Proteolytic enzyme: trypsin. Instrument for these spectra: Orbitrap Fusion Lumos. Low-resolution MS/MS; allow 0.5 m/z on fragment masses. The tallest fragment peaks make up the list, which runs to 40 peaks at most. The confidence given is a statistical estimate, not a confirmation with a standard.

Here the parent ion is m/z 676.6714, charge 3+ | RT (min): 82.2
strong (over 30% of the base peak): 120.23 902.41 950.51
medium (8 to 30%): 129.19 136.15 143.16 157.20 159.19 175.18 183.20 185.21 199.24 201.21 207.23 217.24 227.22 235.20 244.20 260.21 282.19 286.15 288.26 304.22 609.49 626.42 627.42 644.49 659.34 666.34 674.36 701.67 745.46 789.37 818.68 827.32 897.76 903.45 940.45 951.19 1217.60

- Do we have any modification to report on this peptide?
  No reportable modification.

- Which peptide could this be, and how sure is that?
  FSSAFSALSEVLDNQKER
Estimated confidence: near certain
Lower-ranked matches: -

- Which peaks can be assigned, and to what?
  - 120.23: imm. F
- 157.20: y1-H2O
- 175.18: y1
- 207.23: a2
- 235.20: b2
- 286.15: y2-H2O
- 304.22: y2
- 609.49: y10(2+)
- 666.34: y11(2+)
- 674.36: y5
- 701.67: y12(2+)
- 789.37: y6
- 818.68: y14(2+)
- 897.76: y16(2+)
- 902.41: y7
- 903.45: y7+i
- 1217.60: y10